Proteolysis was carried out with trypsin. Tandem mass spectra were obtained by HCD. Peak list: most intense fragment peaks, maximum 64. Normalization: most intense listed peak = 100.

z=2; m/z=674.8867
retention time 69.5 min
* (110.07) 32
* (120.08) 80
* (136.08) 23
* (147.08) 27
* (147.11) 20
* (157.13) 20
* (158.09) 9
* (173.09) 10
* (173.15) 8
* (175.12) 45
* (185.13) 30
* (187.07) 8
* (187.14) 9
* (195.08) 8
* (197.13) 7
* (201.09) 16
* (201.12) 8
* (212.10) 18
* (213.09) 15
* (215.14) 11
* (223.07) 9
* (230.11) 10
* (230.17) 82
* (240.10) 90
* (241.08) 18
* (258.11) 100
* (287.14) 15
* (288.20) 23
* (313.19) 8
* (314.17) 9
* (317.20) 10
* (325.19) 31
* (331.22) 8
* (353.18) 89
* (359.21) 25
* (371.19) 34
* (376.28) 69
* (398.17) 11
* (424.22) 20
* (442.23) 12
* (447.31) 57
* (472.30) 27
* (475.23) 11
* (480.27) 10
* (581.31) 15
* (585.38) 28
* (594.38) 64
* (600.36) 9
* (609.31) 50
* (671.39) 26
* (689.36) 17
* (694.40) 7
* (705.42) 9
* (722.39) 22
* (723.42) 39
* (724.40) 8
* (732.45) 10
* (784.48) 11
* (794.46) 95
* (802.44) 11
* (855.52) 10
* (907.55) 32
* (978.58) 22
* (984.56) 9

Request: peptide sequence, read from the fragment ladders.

Precursor m/z 674.8867, charge 2+, neutral mass 1347.759 Da.

We read the y series from the C-terminus, starting from water plus a proton (19.018):
y1 376.28: +357.26 = K(+229.16)
y2 447.31: +71.03 = A
y3 594.38: +147.07 = F
y4 723.42: +129.04 = E
y5 794.46: +71.04 = A
y6 907.55: +113.09 = L/I
y7 978.58: +71.03 = A
Whole peptide (MH+) minus the last y ion: 370.19 = a gap that this step does not resolve

b series (read from the N-terminus; start 1.007, a proton):
b2 258.11: +257.10 = perhaps A + W, or C(+57.02) + P, or E + Q (order unknown)
b3 371.19: +113.08 = L/I
b4 442.23: +71.04 = A

Together the steps give (257.10 Da)LALAEFAK(tmt), with each open stretch written as its mass. L = Leu or Ile.

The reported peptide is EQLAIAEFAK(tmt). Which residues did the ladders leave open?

257.10 = EQ (calculated 257.101)
Calculated mass 1347.760 Da; observed 1347.759 Da.

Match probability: 99%
Peak annotations:
mz,ion
120.08,imm(F)
157.13,internal LA-CO
173.09,internal AE-CO
185.13,internal LA
201.09,internal AE
230.11,a2
230.17,tag ion
240.10,b2-H2O
241.08,b2-NH3
258.11,b2
313.19,internal QLA
314.17,internal IAE
353.18,b3-H2O
371.19,b3
376.28,y1
424.22,b4-H2O
442.23,b4
447.31,y2
594.38,y3
705.42,y4-H2O
723.42,y4
794.46,y5
907.55,y6
978.58,y7